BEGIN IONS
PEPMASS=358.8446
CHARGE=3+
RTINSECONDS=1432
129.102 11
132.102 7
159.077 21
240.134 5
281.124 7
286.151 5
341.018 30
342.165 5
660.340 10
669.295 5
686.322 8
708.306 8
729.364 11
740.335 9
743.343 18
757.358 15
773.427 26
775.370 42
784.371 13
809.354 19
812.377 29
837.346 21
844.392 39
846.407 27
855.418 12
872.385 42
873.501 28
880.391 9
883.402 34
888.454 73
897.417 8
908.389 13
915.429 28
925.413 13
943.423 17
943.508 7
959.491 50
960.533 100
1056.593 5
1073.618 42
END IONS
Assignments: 132.102 y1 | 773.427 y6 | 888.454 y7 | 959.491 y8 | 743.343 b6 | 872.385 b7 | 943.423 b8 | 925.413 b8-H2O | 159.077 a2 | 844.392 a7 | 915.429 a8
Candidates:
- DADREREAI | almost certain, 99%
Modified residues: none; Mass error: +1.7 ppm; Share of listed intensity explained: 39%; Backbone bonds with an ion: 6 of 8; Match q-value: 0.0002; Species: Homo sapiens; Observed mass: 1073.512 Da

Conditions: Derived from Homo sapiens. Sample conditions: material: primary tumor tissue (large intestine); clinical group: colorectal adenocarcinoma; extract: HLA class I peptides (W6/32 immunoprecipitation). The workflow contained no protease digestion step. Note that the instrument was Orbitrap Ascend.